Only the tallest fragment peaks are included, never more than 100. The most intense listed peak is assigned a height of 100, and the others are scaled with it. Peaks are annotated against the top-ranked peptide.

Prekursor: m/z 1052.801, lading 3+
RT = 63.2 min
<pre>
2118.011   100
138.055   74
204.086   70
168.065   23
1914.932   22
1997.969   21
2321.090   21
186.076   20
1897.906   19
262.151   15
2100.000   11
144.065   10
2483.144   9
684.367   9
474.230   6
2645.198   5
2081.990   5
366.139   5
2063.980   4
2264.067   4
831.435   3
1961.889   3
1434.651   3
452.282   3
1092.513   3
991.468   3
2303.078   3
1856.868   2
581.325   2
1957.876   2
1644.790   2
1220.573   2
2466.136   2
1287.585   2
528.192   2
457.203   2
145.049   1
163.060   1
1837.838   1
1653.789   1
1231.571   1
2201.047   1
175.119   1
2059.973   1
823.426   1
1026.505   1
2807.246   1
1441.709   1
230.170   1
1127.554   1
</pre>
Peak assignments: y_1 +R (175.119), y_2 +S (262.151), y_4 +PD (474.230), y_6 +PL (684.367), y_7 +F (831.435), y_8 +C[+57.0215] (991.468), y_9 +T (1092.513), y_10 +Q (1220.573), b_1 +[+304.2071]-F (452.282), b_2 +E (581.325), b_4 +NQ (823.426), b_7 +TC[+57.0215]F (1231.571), b_9 +PL (1441.709), b_11 +PD (1653.789), y_4-NH3 (457.203), oxonium HexNAc fragment (138.055), oxonium HexNAc fragment (144.065), oxonium HexNAc-2H2O (168.065), oxonium HexNAc-H2O (186.076), oxonium HexNAc (204.086), oxonium HexHexNAc (366.139), oxonium Hex2HexNAc (528.192), Y0 (1914.932), Y1 (2118.011), Y1+Fuc (2264.067), Y2 (2321.090), Y3 (2483.144), Y4 (2645.198), Y5 (2807.246)
Candidates, best first:
#1 [+304.2071]-FEN[+1241.4545]QTC[+57.0215]FPLPDSR: 0.90
Elemental formula: C126[13C]7H207N23[15N]2O60S
Calculated monoisotopic mass: 3155.3811 Da
Matched intensity: 82%
Measured neutral mass: 3155.381 Da

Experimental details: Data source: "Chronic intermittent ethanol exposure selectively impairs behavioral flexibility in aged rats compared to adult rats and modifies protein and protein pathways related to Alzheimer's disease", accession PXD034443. Source organism: Rattus norvegicus. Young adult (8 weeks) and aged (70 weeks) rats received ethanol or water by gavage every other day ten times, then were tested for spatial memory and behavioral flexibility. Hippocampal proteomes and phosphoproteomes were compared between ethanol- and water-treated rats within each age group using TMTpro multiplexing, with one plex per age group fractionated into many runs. Conditions of this sample: material: hippocampus; time: young adult (8 weeks old at start); tmt mix: ethanol gavage and water gavage rats; fraction: 20. Proteolysis was carried out with trypsin. Mass spectrometer used: Q Exactive HF.